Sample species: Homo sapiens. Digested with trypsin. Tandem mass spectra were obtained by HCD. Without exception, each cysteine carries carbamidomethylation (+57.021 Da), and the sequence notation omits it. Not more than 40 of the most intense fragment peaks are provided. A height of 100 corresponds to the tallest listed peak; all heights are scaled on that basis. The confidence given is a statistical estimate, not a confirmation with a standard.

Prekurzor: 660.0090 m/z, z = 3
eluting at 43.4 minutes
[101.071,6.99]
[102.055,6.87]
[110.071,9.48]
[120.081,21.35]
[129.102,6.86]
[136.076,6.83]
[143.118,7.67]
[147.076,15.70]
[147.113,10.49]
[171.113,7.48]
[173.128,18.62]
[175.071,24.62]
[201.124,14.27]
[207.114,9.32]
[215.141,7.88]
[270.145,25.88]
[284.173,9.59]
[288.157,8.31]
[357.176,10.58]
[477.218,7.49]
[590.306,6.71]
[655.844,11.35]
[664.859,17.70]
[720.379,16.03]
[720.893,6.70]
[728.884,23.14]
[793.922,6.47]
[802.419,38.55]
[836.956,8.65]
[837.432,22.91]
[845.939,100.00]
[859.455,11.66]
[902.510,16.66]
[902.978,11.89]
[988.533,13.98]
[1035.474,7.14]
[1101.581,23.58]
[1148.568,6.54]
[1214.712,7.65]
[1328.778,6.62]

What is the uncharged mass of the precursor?
M = (m/z − 1.00728) × 3 = 1977.005 Da.

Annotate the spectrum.
immonium Q (101.071), immonium E (102.055), immonium H (110.071), immonium F (120.081), y(1)-H2O (129.102), a(2) (147.076), y(1) (147.113), int(SI-CO) (173.128), b(2) (175.071), int(SI) (201.124), b(3)-H2O (270.145), y(2) (284.173), b(3) (288.157), b(4)-H2O (357.176), y(11)++ (664.859), y(12)-NH3++ (720.379), y(12)++ (728.884), y(14)-NH3++ (837.432), y(14)++ (845.939), y(7) (859.455), y(9) (1101.581)

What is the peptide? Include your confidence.
SSISFQNIIEGTRNFHK
Conf.: almost certain